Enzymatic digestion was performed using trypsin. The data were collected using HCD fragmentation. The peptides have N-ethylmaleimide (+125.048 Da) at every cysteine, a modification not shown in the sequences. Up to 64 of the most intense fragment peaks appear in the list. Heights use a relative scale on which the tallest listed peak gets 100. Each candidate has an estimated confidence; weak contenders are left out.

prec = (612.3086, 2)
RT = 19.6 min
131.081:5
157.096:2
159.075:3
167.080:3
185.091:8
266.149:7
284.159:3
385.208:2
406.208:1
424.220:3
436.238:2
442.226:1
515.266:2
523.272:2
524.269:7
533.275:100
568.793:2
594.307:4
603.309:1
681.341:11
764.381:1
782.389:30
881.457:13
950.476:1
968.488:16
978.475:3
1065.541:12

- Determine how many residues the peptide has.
  13 residues.

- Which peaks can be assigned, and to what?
  m/z 436.24: y4
m/z 523.27: y5
m/z 594.31: y6
m/z 681.34: y7
m/z 782.39: y8
m/z 881.46: y9
m/z 968.49: y10
m/z 1065.54: y11
m/z 533.28: y11²⁺
m/z 568.79: y12²⁺
m/z 159.08: b2
m/z 442.23: b5
m/z 764.38: y8-H2O
m/z 950.48: y10-H2O
m/z 524.27: y11-H2O²⁺
m/z 424.22: b5-H2O
m/z 131.08: a2
m/z 603.31: parent-H2O²⁺
m/z 157.10: int(PS-CO)
m/z 167.08: int(PS-H2O)
m/z 185.09: int(PS)
m/z 266.15: int(PSV-H2O)
m/z 284.16: int(PSV)
m/z 385.21: int(PSVT)

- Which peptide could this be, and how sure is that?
  1) SAPSVTSASSTTK [near certain]

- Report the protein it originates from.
  Activator of Hsp90 ATPase (FGENESH: predicted gene_7.388, A0A0K3CHM7, Rhodotorula toruloides), residues 173 to 185.

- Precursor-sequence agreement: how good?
  The calculated value is m/z 612.3093, and the resulting error is -1.2 ppm.